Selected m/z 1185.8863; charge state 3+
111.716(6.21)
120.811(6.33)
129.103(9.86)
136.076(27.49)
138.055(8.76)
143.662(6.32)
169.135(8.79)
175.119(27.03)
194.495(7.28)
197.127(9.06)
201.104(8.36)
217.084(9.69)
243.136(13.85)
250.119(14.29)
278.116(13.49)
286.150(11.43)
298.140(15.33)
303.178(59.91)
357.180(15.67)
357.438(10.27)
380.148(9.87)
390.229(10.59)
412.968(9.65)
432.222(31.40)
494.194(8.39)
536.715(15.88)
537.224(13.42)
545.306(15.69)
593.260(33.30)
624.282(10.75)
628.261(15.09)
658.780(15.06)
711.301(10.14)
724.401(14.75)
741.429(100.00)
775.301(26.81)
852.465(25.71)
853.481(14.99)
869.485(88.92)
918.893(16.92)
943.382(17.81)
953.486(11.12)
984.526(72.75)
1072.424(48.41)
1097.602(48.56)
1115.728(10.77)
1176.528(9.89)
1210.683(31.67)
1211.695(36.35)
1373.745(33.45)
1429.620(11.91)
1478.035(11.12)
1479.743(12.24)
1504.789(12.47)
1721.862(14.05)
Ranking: {"M[Oxidation]PGQTEDPAELMLENYDTMYLLDQPVLEQR": 0.98}
Modifications: oxidation on M1 | Calculated mass: 3554.6255 Da | Precursor mass error: +3.2 ppm | Explained intensity: 76% | Bonds covered: 15 of 29 | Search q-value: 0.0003 | Order taken from the database: M1-D7, P8-A9, L11-L13, E14-T18, P25-V26
Fragment ions:
175.119: y1
303.178: y2
432.222: y3
545.306: y4
741.429: y6
869.485: y7
984.526: y8
1097.602: y9
1210.683: y10
1373.745: y11
1504.789: y12
775.301: b7
943.382: b9
1072.424: b10
1429.620: b13
286.150: y2-17
724.401: y6-17
852.465: y7-17
711.301: b7-64
169.135: int PV-28
197.127: int PV
217.084: int DT
243.136: int EL
250.119: int NY-28
278.116: int NY
298.140: int PAE
357.180: int LEN
380.148: int YDT
494.194: int NYDT
628.261: int PGQTED
136.076: immonium Y
1211.695: y10+i

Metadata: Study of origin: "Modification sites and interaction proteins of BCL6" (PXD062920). Sample organism: Homo sapiens. BCL6 immunoprecipitation, gel band excision, in-gel trypsin digestion; LC-MS/MS on Orbitrap Fusion Lumos. Recorded for this sample: material: BCL6 immunocomplex gel band; extract: BCL6 immunoprecipitation, in-gel trypsin digest; treatment: bait: BCL6. Peptides were generated by digestion with trypsin. Spectra were recorded on Orbitrap Fusion Lumos using HCD fragmentation.